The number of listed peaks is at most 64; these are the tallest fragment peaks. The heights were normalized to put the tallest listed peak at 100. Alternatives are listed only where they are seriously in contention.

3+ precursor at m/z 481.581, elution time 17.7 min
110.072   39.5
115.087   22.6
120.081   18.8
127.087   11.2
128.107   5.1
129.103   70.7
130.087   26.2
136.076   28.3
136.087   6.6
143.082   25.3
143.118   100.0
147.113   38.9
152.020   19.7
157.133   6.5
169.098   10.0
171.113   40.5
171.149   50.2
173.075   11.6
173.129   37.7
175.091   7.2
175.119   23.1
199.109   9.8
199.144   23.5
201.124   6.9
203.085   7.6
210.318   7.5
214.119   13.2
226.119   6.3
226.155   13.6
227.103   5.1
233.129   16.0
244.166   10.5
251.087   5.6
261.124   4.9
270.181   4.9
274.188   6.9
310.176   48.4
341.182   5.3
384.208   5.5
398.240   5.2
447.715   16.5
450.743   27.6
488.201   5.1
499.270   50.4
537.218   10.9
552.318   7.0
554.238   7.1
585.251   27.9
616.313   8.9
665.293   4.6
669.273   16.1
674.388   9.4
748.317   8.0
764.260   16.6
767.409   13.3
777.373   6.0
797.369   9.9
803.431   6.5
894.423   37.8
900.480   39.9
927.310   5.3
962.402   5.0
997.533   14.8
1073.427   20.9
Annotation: [(175.12, "y1 +R"), (674.39, "y5"), (803.43, "y6 +E"), (900.48, "y7 +P"), (450.74, "y7^2+"), (997.53, "y8 +P"), (499.27, "y8^2+"), (143.08, "b2 +AA"), (214.12, "b3 +A"), (115.09, "a2")]
Rank 1: AAAMTPPEEELKR
Confidence: 0.99
Other candidates: none in contention
PTMs: none | Calculated monoisotopic mass: 1441.7235 Da | Matched intensity: 20% | Bonds covered: 7 of 12 | Organism: Homo sapiens

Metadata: The biological material was derived from Homo sapiens. The sample: strain: HEK293T; material: cells; treatment: bait: NME4. Digestion enzyme: trypsin. Spectra were recorded on Q Exactive HF using HCD fragmentation.